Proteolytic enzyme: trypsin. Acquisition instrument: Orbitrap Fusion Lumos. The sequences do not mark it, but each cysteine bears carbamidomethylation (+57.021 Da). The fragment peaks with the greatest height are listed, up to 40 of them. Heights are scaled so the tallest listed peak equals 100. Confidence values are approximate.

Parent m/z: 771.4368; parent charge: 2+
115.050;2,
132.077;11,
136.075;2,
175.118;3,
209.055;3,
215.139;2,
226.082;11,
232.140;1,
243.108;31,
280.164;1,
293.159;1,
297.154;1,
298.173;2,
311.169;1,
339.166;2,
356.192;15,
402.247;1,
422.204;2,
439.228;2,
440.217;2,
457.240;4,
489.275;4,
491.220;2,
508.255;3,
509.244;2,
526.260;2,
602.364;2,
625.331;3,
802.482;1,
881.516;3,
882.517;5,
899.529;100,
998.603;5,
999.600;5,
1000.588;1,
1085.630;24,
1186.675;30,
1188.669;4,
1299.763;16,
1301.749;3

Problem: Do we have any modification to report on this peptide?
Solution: Modifications to report: none.

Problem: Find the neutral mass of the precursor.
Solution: 1540.859 Da. Working: subtract the proton mass 1.00728 from the m/z, then multiply by 2.

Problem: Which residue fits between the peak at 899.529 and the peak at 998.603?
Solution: Peak-to-peak difference 99.074; matches valine (V), residue mass 99.068.

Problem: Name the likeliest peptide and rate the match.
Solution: NQLTSVPSLISGLGR
Certainty: 99%
Competing matches: none

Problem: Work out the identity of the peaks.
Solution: y(1) (175.12); internal LT (215.14); b(2)-NH3 (226.08); y(2) (232.14); b(2) (243.11); internal PSL-H2O (280.16); internal PSL (298.17); b(3)-NH3 (339.17); b(3) (356.19); y(4) (402.25); b(4)-H2O (439.23); b(4)-NH3 (440.22); b(4) (457.24); y(5) (489.28); b(5)-H2O (526.26); y(6) (602.36); b(6)-H2O (625.33); y(8) (802.48); y(9)-H2O (881.52); y(9) (899.53); y(10) (998.60); y(10)+i (999.60); y(11) (1085.63); y(12) (1186.68); y(13) (1299.76)